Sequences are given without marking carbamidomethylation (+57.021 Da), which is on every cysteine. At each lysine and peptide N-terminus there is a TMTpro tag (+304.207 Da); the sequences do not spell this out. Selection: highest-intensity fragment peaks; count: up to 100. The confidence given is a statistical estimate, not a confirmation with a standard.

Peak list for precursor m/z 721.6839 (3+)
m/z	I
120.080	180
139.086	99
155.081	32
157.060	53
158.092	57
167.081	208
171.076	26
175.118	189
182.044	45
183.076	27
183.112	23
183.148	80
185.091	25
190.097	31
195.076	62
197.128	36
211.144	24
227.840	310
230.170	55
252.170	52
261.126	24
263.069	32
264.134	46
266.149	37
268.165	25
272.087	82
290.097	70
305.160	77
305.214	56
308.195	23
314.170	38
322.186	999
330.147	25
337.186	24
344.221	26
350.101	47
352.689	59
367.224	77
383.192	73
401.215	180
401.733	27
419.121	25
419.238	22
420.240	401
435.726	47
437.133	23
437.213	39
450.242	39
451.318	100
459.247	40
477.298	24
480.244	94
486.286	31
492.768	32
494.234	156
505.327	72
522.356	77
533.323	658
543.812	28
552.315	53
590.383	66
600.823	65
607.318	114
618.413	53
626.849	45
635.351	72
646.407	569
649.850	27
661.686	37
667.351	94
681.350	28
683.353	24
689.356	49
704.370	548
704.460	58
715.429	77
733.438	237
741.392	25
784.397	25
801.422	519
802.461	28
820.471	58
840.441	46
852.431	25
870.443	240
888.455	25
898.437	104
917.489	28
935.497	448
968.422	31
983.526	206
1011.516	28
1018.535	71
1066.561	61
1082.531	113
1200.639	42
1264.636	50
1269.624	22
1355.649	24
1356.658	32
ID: DLLSSDM[+15.9949]IS[+79.9663]PPLGDFR (confidence 0.99)
Modifications: oxidation on M7 and phosphorylation on S9 | Molecular formula: C85[13C]7H149N20[15N]2O33PS | Precursor mass error: +0.3 ppm | Intensity explained: 72% | Bonds covered: 15 of 15 | Order taken from the database: none
Ions assigned: 322.186: y2, 533.323: b2, 646.407: b3, 704.370: y6, 801.422: y7, 935.497: b6, 420.240: b1, 870.443: y8-H3PO4, 733.438: b4, 983.526: y9-H3PO4, 175.118: y1, 120.080: immonium F, 401.215: y7 2+, 494.234: y4, 607.318: y5, 1082.531: b7, 480.244: internal-PPLGD, 272.087: internal-SSD-H2O, 183.148: internal-PL-CO, 305.160: y2-NH3, 715.429: b4-H2O, 383.192: internal-PLGD, 505.327: a2, 1018.535: b7-CH4SO, 290.097: internal-SSD, 352.689: y6 2+, 820.471: b5, 158.092: y1-NH3, 305.214: cleaved tag, 618.413: a3, 1264.636: b9-H3PO4, 350.101: internal-SDM[+15.9949], 435.726: y8-H3PO4 2+, 437.213: y3, 263.069: internal-DM[+15.9949], 968.422: y8, 802.461: b5-H2O, 917.489: b6-H2O, 268.165: internal-PLG, 784.397: y7-NH3, 211.144: internal-PL, 261.126: internal-M[+15.9949]I, 308.195: internal-PPL, 437.133: internal-SSDM[+15.9949]

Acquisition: Species sampled: Homo sapiens. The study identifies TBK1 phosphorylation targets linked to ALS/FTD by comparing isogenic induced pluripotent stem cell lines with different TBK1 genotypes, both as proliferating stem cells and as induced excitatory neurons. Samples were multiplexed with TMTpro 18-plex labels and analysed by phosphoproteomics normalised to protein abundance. Sample details: method: TMTpro 18-plex, Orbitrap HCD MS2. The digest was prepared with trypsin. Fragmented using HCD.